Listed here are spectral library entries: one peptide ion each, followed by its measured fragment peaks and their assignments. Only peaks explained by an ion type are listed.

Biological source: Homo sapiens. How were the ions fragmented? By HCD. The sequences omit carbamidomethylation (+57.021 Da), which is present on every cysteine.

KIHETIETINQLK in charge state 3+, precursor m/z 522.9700
<pre>
	502.302[100] [y4+]
	716.442[91] [y6+]
	845.478[83] [y7+]
	609.345[55] [b5+]
	615.389[44] [y5+]
	827.469[37] [y7-H2O+]
	243.111[36] [int. NQ]
	129.103[36] [y1-H2O+]
	187.146[33] [int. TI-CO]
	110.072[32] [immonium H]
	591.330[29] [b5-H2O+]
	305.174[27] [b5++]
	722.423[27] [b6+]
	356.196[25] [int. INQ]
	426.238[24] [b7++]
	260.199[22] [y2+]
	371.231[22] [y3-NH3+]
	476.762[20] [b8++]
	361.716[19] [b6++]
	952.513[19] [b8+]
	592.321[19] [b5-NH3+]
	215.140[18] [int. TI]
	251.153[16] [int. IH]
	296.169[16] [b5-H2O++]
	379.250[15] [b3+]
	147.114[11] [y1+]
	368.158[10] [int. HET]
	485.277[10] [y4-NH3+]
	851.461[9] [b7+]
	267.110[9] [int. HE]
	934.496[8] [b8-H2O+]
	130.088[8] [y1-NH3+]
	296.662[8] [b5-NH3++]
	254.648[8] [b4++]
	457.246[7] [int. TINQ]
	704.416[7] [b6-H2O+]
</pre>
Assignment confidence: almost certain

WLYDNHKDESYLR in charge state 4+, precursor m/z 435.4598
<pre>
	136.075[100] [immonium Y]
	288.202[68] [y2+]
	159.091[62] [immonium W]
	175.119[50] [y1+]
	720.328[47] [y11++]
	451.264[44] [y3+]
	638.799[42] [y10++]
	538.301[32] [y4+]
	782.362[27] [y6+]
	272.175[20] [a2+]
	910.462[20] [y7+]
	667.338[19] [y5+]
	524.262[17] [y8++]
	630.286[15] [y10-NH3++]
	480.888[13] [y11+++ isotope]
	581.287[13] [y9++]
	711.820[12] [y11-NH3++]
	629.792[11] [y10-H2O++]
	572.775[10] [y9-NH3++]
	251.101[10] [int. SY]
	518.254[9] [y12+++]
	480.556[9] [y11+++]
	271.174[7] [y2-NH3+]
	158.092[5] [y1-NH3+]
	455.733[5] [y7++]
	252.108[5] [int. NH]
	387.859[5] [y9+++]
	649.327[4] [y5-H2O+]
	367.134[4] [int. DNH]
</pre>
Assignment confidence: almost certain

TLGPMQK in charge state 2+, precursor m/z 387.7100
<pre>
	187.144[100] [a2+]
	560.286[71] [y5+]
	215.139[13] [b2+]
	503.265[9] [y4+]
	414.180[9] [int. GPMQ]
	258.146[9] [y2-NH3+]
	275.172[8] [y2+]
	129.102[7] [y1-H2O+]
	155.082[7] [int. GP]
	257.161[6] [y2-H2O+]
	673.370[5] [y6+]
	143.118[5] [int. LG-CO]
	286.122[5] [int. GPM]
	406.211[4] [y3+]
	543.262[3] [y5-NH3+]
	127.087[3] [int. GP-CO]
	252.135[3] [y4++]
	147.113[3] [y1+]
	357.159[2] [int. PMQ]
	130.086[2] [y1-NH3+]
	260.106[2] [int. MQ]
	337.190[2] [y6++]
	272.159[1] [b3+]
	254.149[1] [b3-H2O+]
	171.113[1] [int. LG]
	229.101[1] [int. PM]
</pre>
Assignment confidence: highly likely